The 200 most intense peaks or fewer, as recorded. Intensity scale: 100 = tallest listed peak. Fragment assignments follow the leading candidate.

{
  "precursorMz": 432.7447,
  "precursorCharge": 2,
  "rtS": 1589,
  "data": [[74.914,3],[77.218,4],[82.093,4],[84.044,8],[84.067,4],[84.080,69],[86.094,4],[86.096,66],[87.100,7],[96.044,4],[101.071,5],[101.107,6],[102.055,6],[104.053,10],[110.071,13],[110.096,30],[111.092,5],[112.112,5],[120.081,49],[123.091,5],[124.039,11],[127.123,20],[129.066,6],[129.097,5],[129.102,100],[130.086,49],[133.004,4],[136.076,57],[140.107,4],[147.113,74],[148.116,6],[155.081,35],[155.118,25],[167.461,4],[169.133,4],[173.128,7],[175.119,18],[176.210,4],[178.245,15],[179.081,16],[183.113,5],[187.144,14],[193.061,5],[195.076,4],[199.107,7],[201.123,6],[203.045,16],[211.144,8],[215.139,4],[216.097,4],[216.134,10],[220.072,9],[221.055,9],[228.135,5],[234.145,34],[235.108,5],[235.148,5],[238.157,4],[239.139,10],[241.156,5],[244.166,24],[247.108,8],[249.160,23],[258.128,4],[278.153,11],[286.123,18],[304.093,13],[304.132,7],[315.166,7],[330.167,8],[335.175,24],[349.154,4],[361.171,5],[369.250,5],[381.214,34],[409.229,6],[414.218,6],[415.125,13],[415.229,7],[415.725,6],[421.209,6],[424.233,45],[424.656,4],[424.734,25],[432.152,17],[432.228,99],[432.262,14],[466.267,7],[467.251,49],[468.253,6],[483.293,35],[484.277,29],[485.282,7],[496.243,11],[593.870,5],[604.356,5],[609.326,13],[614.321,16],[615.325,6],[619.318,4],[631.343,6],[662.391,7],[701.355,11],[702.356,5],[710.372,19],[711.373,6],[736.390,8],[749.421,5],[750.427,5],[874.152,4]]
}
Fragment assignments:
imm. K-NH3	84.080
imm. L/I	86.096
imm. L/I 13C	87.100
imm. K	101.107
imm. F	120.081
a1	127.123
y1-H2O	129.102
y1-NH3	130.086
y1	147.113
y1 13C	148.116
b1	155.118
internal TI-CO	187.144
internal TI	215.139
y2-H2O	216.134
y2	234.145
internal FS	235.108
y2 13C	235.148
b2-H2O	238.157
b2-NH3	239.139
internal TID	330.167
b3	369.250
y3	381.214
prec-NH3^2	424.233
prec-NH3^2 13C	424.734
b4-H2O	466.267
b4-NH3	467.251
b4-NH3 13C	468.253
b4	484.277
b4 13C	485.282
y4	496.243
y5	609.326
b5-NH3	614.321
b5-NH3 13C	615.325
b5	631.343
b6-NH3	701.355
b6-NH3 13C	702.356
y6	710.372
y6 13C	711.373
Peptide candidates:
* [+26.0157]-KTIDFSK (90%)
Modified residues: an acetaldehyde adduct on the N-terminus; Calculated monoisotopic mass: 863.4753 Da; Matched intensity: 52%; Cleavages seen: 6 of 6; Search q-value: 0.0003; Measured neutral mass: 863.475 Da

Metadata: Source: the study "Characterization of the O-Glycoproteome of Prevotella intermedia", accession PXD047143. Species: Prevotella intermedia ATCC 25611 = DSM 20706. Experimental condition: strain: ATCC 25611. Proteolysis: trypsin. Mass spectrometer: Orbitrap Fusion Lumos.